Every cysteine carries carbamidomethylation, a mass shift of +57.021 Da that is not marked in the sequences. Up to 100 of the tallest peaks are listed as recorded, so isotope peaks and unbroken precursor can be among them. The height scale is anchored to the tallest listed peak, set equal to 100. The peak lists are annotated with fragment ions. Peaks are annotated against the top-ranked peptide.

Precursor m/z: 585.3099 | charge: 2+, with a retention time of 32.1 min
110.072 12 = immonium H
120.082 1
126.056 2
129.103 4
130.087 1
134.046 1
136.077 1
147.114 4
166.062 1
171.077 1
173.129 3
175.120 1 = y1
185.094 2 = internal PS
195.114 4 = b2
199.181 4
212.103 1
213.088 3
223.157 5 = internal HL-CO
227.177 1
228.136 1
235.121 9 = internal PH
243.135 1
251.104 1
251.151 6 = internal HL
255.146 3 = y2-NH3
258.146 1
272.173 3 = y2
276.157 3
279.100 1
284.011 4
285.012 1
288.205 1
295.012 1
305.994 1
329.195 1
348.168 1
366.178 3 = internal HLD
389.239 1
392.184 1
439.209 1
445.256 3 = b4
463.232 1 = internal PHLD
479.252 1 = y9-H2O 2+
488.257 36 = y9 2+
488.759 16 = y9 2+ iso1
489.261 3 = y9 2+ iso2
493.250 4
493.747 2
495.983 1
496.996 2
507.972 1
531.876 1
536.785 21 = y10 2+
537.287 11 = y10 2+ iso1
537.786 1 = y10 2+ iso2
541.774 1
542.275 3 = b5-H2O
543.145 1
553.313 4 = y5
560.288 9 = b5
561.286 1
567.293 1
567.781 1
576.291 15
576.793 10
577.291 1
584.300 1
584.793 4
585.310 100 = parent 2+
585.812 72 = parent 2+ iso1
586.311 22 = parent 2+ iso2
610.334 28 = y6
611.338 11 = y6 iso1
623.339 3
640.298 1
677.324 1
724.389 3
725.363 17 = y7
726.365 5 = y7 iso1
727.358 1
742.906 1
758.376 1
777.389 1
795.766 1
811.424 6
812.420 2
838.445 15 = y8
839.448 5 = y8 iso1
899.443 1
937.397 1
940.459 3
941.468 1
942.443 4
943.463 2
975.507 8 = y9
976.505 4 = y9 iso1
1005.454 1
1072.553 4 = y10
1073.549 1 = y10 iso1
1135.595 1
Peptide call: PPHLDGPPSPR, very high, 99%
Chemical formula: C52H80N16O15; Precursor mass error: +5.4 ppm; Explained intensity: 77%; Source protein: Protein PML (PML, P29590); Location: 519-529; Observed mass: 1168.605 Da; Residues the ladder does not order: P7-S9

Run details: The sample was taken from Homo sapiens. Fragmentation was carried out by HCD.